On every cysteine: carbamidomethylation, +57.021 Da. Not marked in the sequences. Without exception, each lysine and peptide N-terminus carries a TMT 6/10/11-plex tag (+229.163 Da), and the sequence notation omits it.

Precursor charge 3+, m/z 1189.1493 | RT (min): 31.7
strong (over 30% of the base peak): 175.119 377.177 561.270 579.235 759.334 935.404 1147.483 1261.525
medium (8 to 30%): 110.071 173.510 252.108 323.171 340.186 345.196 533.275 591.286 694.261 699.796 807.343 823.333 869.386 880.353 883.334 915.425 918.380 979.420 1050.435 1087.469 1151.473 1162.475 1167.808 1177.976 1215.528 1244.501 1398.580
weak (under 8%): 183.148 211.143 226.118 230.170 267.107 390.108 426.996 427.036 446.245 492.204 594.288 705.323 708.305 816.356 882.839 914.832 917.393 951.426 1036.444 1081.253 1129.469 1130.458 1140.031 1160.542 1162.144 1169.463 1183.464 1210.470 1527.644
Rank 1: DTDM(+15.99)DGVGDQCDNCPLEHNPDQLDSDSDR (confidence 99%)
Formula: C135[13C]4H214N41[15N]O62S3
Calculated mass: 3564.4150 Da
Bond coverage: 21 of 28
Protein's organism: Homo sapiens
Fragment assignments: immonium H at 110.071; y1 at 175.119; int PL-CO at 183.148; int PL at 211.143; cleaved tag at 230.170; int HN at 252.108; int EH at 267.107; int PLE at 340.186; b1 at 345.196; y3 at 377.177; int CDN at 390.108; b2 at 446.245; y4 at 492.204; a3 at 533.275; b3 at 561.270; y5 at 579.235; int PLEHN at 591.286; y6 at 694.261; y12(2+) at 699.796; b4 at 708.305; b5-CH4SO at 759.334; y7 at 807.343; b6-CH4SO at 816.356; b5 at 823.333; y15(2+) at 869.386; b6 at 880.353; b7-CH4SO at 915.425; y8-H2O at 917.393; y8-NH3 at 918.380; y8 at 935.404; a7 at 951.426; b7 at 979.420; b8 at 1036.444; y9 at 1050.435; b9-CH4SO at 1087.469; y10-H2O at 1129.469; y10-NH3 at 1130.458; y10 at 1147.483; b9 at 1151.473; precursor-CH4SO(3+) at 1167.808; precursor-NH3(3+) at 1183.464; b10-CH4SO at 1215.528; y11-NH3 at 1244.501; y11 at 1261.525; y12 at 1398.580

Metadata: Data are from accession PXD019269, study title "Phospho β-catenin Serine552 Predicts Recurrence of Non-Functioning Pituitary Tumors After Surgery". Species: Homo sapiens. Experimental condition: material: pituitary tumour tissue; clinical group: non-functioning pituitary tumour; extract: TiO2 phosphopeptide enrichment; tmt channels: non-invasive/non-recurrent (126), invasive (127, 129), recurrent (130); fraction: bRPLC fraction 5. Cleavage enzyme: trypsin. The mass spectrometer used was LTQ Orbitrap, with HCD as the fragmentation method.